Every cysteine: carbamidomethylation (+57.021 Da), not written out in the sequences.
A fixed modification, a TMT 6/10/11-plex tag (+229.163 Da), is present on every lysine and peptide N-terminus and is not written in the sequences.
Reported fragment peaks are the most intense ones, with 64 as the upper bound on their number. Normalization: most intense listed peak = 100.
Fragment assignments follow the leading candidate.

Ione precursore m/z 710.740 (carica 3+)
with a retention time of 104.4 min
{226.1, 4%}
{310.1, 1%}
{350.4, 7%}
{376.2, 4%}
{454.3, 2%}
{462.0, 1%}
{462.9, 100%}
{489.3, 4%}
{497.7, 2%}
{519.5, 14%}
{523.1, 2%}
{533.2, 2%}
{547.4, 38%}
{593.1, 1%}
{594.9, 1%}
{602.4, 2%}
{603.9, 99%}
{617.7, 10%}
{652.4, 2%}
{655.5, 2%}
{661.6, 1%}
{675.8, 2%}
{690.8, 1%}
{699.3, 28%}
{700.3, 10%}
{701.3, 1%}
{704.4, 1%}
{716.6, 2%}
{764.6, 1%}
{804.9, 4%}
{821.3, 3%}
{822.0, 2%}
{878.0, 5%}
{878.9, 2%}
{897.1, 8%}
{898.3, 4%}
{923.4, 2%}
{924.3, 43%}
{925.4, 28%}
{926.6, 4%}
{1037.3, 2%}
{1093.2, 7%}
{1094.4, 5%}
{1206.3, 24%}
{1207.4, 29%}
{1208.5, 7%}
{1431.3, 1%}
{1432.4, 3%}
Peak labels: 376.2 -> y1, 489.3 -> y2, 699.3 -> y4, 350.4 -> y4^2, 924.3 -> y6, 462.9 -> y6^2, 519.5 -> y7^2, 617.7 -> y9^2, 593.1 -> b3, 897.1 -> b6, 1093.2 -> b8, 547.4 -> b8^2, 1206.3 -> b9, 603.9 -> b9^2, 652.4 -> b10^2, 821.3 -> b13^2, 700.3 -> y4 isotope, 898.3 -> b6 isotope, 925.4 -> y6 isotope, 1094.4 -> b8 isotope
Candidates:
  EAYGSCPVLPQPILK - 0.99
Modifications: only the fixed ones; Elemental formula: C92[13C]8H162N20[15N]2O26S; Cleavages seen: 8 of 14; Observed mass: 2129.198 Da; Order not shown by the fragments: E1-Y3, G4-C6, P7-V8, P12-I13

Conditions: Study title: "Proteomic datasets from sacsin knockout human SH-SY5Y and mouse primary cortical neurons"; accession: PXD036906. Source species: Mus musculus. Digested with trypsin. Ions fragmented via CID. Fragment m/z values are accurate only to about 0.5.